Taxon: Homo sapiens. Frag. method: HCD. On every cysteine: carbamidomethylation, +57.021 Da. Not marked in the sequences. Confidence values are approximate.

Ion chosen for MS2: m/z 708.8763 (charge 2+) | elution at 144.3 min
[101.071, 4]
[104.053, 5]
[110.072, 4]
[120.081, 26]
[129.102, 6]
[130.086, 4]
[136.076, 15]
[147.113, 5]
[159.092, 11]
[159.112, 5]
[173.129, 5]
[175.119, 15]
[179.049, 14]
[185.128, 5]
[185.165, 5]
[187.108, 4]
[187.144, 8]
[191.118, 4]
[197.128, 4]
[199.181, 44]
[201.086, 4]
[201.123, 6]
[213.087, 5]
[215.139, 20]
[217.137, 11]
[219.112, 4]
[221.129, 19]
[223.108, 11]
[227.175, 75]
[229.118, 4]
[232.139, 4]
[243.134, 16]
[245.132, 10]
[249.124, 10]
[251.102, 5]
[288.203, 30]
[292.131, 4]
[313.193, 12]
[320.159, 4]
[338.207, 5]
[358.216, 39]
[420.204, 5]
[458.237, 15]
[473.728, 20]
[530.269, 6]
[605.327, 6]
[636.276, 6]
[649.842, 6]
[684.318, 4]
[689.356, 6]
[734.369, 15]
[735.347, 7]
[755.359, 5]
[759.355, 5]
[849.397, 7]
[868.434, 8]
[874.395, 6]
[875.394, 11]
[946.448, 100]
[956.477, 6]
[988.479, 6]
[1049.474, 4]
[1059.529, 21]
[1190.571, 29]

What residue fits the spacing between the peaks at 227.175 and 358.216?
Measured gap 131.041 versus residue mass 131.040: a match to methionine (M).

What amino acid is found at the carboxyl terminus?
Arginine, symbol R.

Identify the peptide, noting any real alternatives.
{"IIMLPDETTDLR": "99%"}

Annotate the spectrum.
104.05,imm. M
175.12,y1
199.18,a2
201.12,int. DL-CO
213.09,int. PD
217.14,int. IM-CO
227.18,b2
229.12,int. DL
245.13,int. IM
288.20,y2
358.22,b3
473.73,y8²⁺
530.27,y9²⁺
605.33,y5
734.37,y6
849.40,y7
946.45,y8
1059.53,y9
1190.57,y10

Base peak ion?
The peak at m/z 946.448 belongs to y8, i.e. the last 8 residues (PDETTDLR), charge 1+.